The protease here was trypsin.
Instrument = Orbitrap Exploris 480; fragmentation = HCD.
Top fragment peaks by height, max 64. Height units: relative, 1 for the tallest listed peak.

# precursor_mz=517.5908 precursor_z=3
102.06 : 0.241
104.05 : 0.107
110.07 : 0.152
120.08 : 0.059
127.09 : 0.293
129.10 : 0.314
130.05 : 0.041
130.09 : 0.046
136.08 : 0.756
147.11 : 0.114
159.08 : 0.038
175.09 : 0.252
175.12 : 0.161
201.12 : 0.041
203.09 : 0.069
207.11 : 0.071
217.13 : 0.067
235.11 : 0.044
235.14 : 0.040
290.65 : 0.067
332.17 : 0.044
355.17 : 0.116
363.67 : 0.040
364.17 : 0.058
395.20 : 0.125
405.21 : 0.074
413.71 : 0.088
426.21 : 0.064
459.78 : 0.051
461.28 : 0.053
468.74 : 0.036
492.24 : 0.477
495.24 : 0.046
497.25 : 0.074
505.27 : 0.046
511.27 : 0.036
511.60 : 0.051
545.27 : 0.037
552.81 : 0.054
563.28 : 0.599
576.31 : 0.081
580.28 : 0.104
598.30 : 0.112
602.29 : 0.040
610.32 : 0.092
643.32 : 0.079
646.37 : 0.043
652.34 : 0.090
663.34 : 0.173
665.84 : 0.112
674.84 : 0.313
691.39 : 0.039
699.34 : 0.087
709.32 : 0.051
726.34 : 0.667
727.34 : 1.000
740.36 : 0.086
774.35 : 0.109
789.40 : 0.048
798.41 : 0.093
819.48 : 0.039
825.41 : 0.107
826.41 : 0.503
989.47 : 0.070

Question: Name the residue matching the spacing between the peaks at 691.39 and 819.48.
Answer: For a gap of 128.09, the match is lysine (K), with residue mass 128.09.

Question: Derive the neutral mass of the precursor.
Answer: Mass (neutral) 1549.751 Da, computed as (m/z − 1.00728) × 3.

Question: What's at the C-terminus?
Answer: That is lysine (K).

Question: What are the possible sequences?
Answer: AMEDADVKTKWEK
Conf.: 0.98

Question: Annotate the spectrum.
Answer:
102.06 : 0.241 immonium E
104.05 : 0.107 immonium M
110.07 : 0.152 unassigned
120.08 : 0.059 unassigned
127.09 : 0.293 unassigned
129.10 : 0.314 y1-H2O
130.05 : 0.041 unassigned
130.09 : 0.046 y1-NH3
136.08 : 0.756 unassigned
147.11 : 0.114 y1
159.08 : 0.038 unassigned
175.09 : 0.252 a2
175.12 : 0.161 unassigned
201.12 : 0.041 unassigned
203.09 : 0.069 b2
207.11 : 0.071 unassigned
217.13 : 0.067 unassigned
235.11 : 0.044 unassigned
235.14 : 0.040 unassigned
290.65 : 0.067 unassigned
332.17 : 0.044 unassigned
355.17 : 0.116 unassigned
363.67 : 0.040 unassigned
364.17 : 0.058 unassigned
395.20 : 0.125 unassigned
405.21 : 0.074 unassigned
413.71 : 0.088 unassigned
426.21 : 0.064 unassigned
459.78 : 0.051 y7 2+
461.28 : 0.053 unassigned
468.74 : 0.036 unassigned
492.24 : 0.477 unassigned
495.24 : 0.046 unassigned
497.25 : 0.074 unassigned
505.27 : 0.046 unassigned
511.27 : 0.036 unassigned
511.60 : 0.051 unassigned
545.27 : 0.037 b10 2+
552.81 : 0.054 y9 2+
563.28 : 0.599 unassigned
576.31 : 0.081 unassigned
580.28 : 0.104 unassigned
598.30 : 0.112 unassigned
602.29 : 0.040 unassigned
610.32 : 0.092 y10 2+
643.32 : 0.079 unassigned
646.37 : 0.043 unassigned
652.34 : 0.090 unassigned
663.34 : 0.173 unassigned
665.84 : 0.112 y11-H2O 2+
674.84 : 0.313 y11 2+
691.39 : 0.039 y5
699.34 : 0.087 unassigned
709.32 : 0.051 unassigned
726.34 : 0.667 unassigned
727.34 : 1.000 unassigned
740.36 : 0.086 y12 2+
774.35 : 0.109 unassigned
789.40 : 0.048 unassigned
798.41 : 0.093 unassigned
819.48 : 0.039 y6
825.41 : 0.107 unassigned
826.41 : 0.503 unassigned
989.47 : 0.070 unassigned